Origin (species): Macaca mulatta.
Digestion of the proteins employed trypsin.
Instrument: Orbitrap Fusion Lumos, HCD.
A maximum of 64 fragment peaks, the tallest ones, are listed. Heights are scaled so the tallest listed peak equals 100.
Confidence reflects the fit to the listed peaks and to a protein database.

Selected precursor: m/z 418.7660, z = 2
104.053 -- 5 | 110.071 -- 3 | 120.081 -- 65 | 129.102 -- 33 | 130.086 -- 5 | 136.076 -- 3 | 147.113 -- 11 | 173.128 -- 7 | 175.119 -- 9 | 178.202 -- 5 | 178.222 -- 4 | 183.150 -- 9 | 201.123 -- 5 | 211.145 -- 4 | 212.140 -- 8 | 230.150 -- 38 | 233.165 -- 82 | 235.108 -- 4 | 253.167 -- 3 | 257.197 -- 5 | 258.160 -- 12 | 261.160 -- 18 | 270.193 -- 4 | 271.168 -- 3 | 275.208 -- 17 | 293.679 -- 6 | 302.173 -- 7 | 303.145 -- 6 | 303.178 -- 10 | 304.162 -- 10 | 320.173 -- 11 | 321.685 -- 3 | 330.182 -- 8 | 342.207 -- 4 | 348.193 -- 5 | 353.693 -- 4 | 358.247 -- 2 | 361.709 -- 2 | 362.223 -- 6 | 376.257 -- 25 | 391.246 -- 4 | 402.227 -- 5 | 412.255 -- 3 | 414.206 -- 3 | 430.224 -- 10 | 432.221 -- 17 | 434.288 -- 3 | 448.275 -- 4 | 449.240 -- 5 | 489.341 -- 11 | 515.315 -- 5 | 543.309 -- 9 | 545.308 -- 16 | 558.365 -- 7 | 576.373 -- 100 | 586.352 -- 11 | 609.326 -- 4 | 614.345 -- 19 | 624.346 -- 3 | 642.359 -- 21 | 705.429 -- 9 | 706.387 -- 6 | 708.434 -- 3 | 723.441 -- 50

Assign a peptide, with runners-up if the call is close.
* LFSITKK, 99%

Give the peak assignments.
576.373: y(5), 233.165: a(2), 120.081: imm(F), 723.441: y(6), 230.150: internal TK, 129.102: y(1)-H2O, 376.257: y(3), 261.160: b(2), 275.208: y(2), 489.341: y(4), 147.113: y(1), 705.429: y(6)-H2O, 330.182: b(3)-H2O, 212.140: internal TK-H2O, 173.128: internal SI-CO, 558.365: y(5)-H2O, 302.173: internal SIT, 362.223: y(6)++, 201.123: internal SI, 130.086: y(1)-NH3, 348.193: b(3), 257.197: y(2)-H2O, 449.240: internal FSIT, 235.108: internal FS, 358.247: y(3)-H2O

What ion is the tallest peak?
The peak at m/z 576.373 is the ion y(5), which here means the last 5 residues (SITKK), charge 1+.

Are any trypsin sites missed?
The chain stayed uncut after K6, which makes 1.

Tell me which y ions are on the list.
y1, y2, y3, y4, y5 and y6.

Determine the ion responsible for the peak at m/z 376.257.
m/z 376.257 is y(3): the last 3 residues (TKK), charge 1+.